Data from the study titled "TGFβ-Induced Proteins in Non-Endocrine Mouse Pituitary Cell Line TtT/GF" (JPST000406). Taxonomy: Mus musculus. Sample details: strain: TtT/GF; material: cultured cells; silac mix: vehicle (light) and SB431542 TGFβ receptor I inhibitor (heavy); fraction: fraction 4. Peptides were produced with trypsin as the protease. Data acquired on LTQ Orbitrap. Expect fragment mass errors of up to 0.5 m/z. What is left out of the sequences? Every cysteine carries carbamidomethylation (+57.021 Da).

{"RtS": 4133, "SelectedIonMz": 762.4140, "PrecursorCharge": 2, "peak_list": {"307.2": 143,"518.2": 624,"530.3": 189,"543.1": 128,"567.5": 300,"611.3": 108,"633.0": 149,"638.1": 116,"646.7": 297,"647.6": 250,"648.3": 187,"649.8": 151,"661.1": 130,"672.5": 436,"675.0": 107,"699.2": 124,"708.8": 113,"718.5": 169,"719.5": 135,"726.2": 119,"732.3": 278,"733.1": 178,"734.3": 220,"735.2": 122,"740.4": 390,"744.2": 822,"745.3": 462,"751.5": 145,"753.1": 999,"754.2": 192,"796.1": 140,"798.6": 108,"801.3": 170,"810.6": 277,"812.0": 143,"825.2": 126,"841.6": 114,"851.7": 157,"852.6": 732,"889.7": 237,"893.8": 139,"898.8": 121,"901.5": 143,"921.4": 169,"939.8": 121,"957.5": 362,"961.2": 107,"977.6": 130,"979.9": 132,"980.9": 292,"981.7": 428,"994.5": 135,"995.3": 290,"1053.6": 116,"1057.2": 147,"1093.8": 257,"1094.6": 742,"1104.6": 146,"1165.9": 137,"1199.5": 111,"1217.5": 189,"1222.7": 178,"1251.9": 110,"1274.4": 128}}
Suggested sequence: VMAGALEGDLFIGPK(+6) (prob. 50%); else VMAGALEGDIFIGPK(+6) (prob. 50%)
Leucine and isoleucine cannot be told apart here.
Fragment ions under the best match:
mz,ion
307.2,y3
567.5,y5
672.5,b7
753.1,precursor-H2O(2+)
852.6,y8
957.5,b10
981.7,y9
1094.6,y10
1104.6,b11
1165.9,y11
1217.5,b12
1222.7,y12